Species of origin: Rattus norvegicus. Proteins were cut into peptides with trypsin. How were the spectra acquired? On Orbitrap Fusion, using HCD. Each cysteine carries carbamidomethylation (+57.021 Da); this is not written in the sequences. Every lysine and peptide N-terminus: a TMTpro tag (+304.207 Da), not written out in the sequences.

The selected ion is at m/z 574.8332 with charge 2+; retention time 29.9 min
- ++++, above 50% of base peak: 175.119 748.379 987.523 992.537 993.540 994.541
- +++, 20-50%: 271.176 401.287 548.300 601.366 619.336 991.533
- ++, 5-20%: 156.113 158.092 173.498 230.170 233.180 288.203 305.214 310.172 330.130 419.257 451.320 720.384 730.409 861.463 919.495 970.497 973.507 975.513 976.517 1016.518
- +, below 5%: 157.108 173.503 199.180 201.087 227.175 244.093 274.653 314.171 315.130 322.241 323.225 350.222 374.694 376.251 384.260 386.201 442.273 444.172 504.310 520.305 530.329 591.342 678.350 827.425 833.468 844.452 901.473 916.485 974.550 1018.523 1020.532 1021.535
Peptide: NEAEILR
Certainty: 60%
Other candidates: NEAELLR - 35%
The sequence fits with Ile and with Leu.
Marked peaks for the leading candidate:
175.119 → y1+
748.379 → b4+
401.287 → y3+
601.366 → y5+
619.336 → b3+
271.176 → y2-NH3+
548.300 → b2+
861.463 → b5+
158.092 → y1-NH3+
288.203 → y2+
305.214 → tag ion
419.257 → b1+
720.384 → a4+
730.409 → y6+
330.130 → int(EAE)
520.305 → a2+
199.180 → int(IL-CO)
227.175 → int(IL)
530.329 → y4+
384.260 → y3-NH3+
314.171 → int(AEI)
201.087 → int(EA)
833.468 → a5+
157.108 → y1-H2O+
974.550 → b6+
591.342 → a3+